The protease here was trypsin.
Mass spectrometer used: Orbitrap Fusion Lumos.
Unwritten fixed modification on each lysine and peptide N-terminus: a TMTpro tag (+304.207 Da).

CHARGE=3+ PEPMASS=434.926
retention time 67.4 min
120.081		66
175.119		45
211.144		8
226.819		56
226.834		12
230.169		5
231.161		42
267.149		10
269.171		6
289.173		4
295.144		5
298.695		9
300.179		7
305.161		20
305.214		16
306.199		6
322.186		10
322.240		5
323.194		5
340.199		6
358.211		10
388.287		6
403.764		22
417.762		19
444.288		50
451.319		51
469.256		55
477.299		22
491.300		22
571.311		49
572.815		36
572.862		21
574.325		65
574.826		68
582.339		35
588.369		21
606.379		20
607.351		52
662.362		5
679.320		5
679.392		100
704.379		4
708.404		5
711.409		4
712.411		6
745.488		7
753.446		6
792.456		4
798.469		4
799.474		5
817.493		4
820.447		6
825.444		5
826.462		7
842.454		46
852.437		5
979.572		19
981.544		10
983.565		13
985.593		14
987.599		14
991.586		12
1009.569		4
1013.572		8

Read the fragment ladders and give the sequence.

Precursor m/z = 434.926, charge = 3+, neutral mass = 1301.756 Da.

From the C-terminus, the y series, with water plus one proton (19.018) as its origin:
y1 175.119: +156.101 = R
y2 322.186: +147.067 = F
y3 469.256: +147.070 = F
y4 582.339: +113.083 = L/I
y5 679.392: +97.053 = P
y6 842.454: +163.062 = Y
From the last y ion up to MH+: 460.31 = R with the terminal +304.21

The match is the peptide RYPLFFR. Its calculated mass is 1301.757 Da. The ladders do not distinguish L from I.

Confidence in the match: 99%
Peak assignments:
y5	679.392
immonium F	120.081
y3	469.256
b2-NH3	607.351
y6	842.454
y1	175.119
b1^2	231.161
y4	582.339
b5^2	491.300
y2-NH3	305.161
b4^2	417.762
tag ion	305.214
y2	322.186
internal FF-CO	267.149
internal PLF	358.211
internal PL	211.144
y5^2	340.199
y5-NH3	662.362
internal FF	295.144
b4-NH3	817.493